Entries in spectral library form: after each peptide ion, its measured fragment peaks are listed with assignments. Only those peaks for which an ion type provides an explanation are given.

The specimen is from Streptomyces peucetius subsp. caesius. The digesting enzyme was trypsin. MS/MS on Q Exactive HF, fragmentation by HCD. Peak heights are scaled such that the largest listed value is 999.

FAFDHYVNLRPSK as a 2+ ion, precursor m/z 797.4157
110.072 = 687 <H immonium>; 120.081 = 956 <F immonium>; 129.102 = 633 <y1-H2O>; 130.086 = 275 <y1-NH3>; 136.076 = 999 <Y immonium>; 147.113 = 397 <y1>; 191.118 = 274 <a2>; 219.113 = 389 <b2>; 331.198 = 313 <y3>; 557.310 = 378 <y9(2+)>
614.827 = 225 <y10(2+)>; 688.357 = 343 <y11(2+)>; 714.431 = 560 <y6>; 781.331 = 190 <b6>; 788.401 = 222 <prec-H2O(2+)>; 813.501 = 646 <y7>; 976.551 = 847 <y8>
Probability: 0.99